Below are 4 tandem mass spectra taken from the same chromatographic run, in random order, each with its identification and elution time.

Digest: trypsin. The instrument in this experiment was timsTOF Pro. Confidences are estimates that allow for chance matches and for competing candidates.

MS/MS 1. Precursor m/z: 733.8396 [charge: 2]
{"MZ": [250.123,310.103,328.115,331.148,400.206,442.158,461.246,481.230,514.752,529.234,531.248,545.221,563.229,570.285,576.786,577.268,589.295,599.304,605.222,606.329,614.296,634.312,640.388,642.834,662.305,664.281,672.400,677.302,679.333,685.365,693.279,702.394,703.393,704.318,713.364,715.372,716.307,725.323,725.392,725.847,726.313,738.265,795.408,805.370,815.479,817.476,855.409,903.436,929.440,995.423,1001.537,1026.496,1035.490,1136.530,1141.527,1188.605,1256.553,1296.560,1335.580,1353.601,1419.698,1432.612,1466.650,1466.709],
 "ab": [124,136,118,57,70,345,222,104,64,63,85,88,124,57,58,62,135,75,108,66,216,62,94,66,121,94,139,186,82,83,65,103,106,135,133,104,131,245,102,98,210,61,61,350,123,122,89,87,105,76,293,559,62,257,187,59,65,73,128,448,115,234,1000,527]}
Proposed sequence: (+57.02)-LC(+57.02)TMVTDGEVER 0.85
Ion assignments:
331.148	b2
545.221	b4-18
563.229	b4
589.295	y5
634.312	a5
662.305	b5
704.318	y6
725.323	precursor-17(2+)
805.370	y7
1035.490	y9
1136.530	y10
1296.560	y11
RT (min): 22.2

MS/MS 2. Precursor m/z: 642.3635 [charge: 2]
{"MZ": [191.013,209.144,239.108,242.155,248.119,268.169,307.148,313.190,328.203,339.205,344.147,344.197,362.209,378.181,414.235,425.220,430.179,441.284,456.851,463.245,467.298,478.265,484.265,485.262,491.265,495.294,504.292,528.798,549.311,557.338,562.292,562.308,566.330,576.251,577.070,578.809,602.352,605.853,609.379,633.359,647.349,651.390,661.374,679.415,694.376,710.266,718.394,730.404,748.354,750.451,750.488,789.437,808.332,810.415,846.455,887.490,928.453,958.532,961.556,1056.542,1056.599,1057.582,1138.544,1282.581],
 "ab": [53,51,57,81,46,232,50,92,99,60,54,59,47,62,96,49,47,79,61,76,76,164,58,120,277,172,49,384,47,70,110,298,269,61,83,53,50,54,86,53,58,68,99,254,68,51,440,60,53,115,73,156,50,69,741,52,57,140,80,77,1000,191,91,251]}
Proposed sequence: QVPLGAGVALAC(+57.02)K 0.99
Ion assignments:
268.169	internal-PLG
307.148	y2
339.205	internal-PLGA
378.181	y3
467.298	a5
478.265	b5-17
491.265	y4
495.294	b5
528.798	y11(2+)
549.311	b6-17
562.308	y5
566.330	b6
633.359	precursor-18(2+)
661.374	y6
718.394	y7
789.437	y8
846.455	y9
1056.599	y11
RT (min): 20.3

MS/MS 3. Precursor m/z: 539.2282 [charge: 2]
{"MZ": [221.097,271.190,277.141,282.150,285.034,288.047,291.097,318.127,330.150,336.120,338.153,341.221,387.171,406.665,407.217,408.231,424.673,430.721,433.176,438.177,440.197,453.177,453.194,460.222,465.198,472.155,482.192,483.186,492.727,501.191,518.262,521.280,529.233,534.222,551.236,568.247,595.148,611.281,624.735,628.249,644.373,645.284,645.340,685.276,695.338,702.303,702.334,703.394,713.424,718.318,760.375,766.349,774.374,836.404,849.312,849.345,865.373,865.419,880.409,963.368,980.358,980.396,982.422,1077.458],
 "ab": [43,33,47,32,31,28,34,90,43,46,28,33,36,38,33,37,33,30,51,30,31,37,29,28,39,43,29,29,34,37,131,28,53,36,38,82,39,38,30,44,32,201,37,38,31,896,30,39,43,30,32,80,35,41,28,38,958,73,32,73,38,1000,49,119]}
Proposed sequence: PDYGYFC(+57.02)R 0.99
Ion assignments:
318.127	y2-17
336.120	internal-DYG
424.673	y6-17(2+)
433.176	b4
465.198	y3-17
482.192	y7-17(2+)
628.249	y4-17
645.284	y4
685.276	y5-17
702.303	y5
865.373	y6
963.368	y7-17
980.396	y7
RT (min): 17.4

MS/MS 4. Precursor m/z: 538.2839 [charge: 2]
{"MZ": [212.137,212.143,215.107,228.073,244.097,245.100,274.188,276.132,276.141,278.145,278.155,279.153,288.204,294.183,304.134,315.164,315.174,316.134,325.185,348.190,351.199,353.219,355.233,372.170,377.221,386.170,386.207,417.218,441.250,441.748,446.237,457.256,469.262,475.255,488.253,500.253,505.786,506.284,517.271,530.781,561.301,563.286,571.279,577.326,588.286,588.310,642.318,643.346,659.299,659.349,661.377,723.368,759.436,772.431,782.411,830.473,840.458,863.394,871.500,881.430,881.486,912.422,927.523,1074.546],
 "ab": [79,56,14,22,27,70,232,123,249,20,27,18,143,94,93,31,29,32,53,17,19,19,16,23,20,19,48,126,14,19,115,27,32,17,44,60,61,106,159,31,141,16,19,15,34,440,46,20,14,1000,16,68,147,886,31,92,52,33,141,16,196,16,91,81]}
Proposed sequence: (+57.02)-M(+15.99)VLAAAGDVR 0.90
Ion assignments:
274.188	y2
276.141	a2
304.134	b2
353.219	b3-64
355.233	internal-VLAA
417.218	b3
446.237	y4
488.253	b4
500.253	y5-17
506.284	precursor-64(2+)
517.271	y5
571.279	y6-17
588.310	y6
642.318	y7-17
659.349	y7
772.431	y8
871.500	y9
RT (min): 14.7